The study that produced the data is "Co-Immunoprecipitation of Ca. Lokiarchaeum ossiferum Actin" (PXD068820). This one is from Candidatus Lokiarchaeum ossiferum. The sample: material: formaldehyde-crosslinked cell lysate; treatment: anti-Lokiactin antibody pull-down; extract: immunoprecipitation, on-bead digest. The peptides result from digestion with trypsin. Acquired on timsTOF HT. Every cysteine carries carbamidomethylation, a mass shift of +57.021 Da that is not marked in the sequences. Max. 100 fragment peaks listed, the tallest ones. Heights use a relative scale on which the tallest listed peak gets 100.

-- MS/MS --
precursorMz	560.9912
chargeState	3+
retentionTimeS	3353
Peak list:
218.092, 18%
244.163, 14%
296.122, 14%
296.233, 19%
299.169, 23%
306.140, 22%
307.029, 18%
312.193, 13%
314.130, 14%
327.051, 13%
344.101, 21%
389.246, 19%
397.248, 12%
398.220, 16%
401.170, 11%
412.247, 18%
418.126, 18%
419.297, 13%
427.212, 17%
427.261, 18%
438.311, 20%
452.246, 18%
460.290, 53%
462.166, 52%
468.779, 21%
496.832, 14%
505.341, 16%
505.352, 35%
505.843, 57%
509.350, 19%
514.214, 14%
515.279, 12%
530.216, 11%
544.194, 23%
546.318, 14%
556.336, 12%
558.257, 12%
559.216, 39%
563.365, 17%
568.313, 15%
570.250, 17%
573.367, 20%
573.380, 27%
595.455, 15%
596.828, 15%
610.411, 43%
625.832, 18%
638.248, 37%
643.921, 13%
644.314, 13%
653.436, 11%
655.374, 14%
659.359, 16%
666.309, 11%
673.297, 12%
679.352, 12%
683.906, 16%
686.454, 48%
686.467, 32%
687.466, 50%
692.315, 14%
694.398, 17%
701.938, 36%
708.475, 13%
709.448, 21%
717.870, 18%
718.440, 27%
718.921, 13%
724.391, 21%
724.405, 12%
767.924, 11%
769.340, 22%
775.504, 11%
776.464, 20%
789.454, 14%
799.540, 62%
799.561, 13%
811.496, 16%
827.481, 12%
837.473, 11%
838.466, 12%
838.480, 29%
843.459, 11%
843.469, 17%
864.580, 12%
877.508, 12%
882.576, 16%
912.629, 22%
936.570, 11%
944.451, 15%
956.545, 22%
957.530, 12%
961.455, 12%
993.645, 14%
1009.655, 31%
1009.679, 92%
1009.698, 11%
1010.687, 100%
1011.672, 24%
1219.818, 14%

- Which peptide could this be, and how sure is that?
  NMDTPIPIILLANKK
Posterior probability: 0.99
Not ruled out: none in contention

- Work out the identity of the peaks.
  y9+i (1010.687), y9 (1009.679), y7 (799.540), y4 (460.290), b4 (462.166), y6 (686.454), y11²⁺ (610.411), b5 (559.216), y13²⁺ (718.440), LAN internal (299.169), b7 (769.340), y8 (912.629), y13-H2O²⁺ (709.448), y5 (573.367), y3 (389.246), a2 (218.092), y9²⁺ (505.341), y9-NH3²⁺ (496.832), y11 (1219.818), TPI internal (312.193), y5-NH3 (556.336), b14²⁺ (767.924)

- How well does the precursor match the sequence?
  The calculated m/z is 560.9954, so the error is -7.5 ppm.

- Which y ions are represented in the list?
  y3, y4, y5, y6, y7, y8, y9, y11 and y13.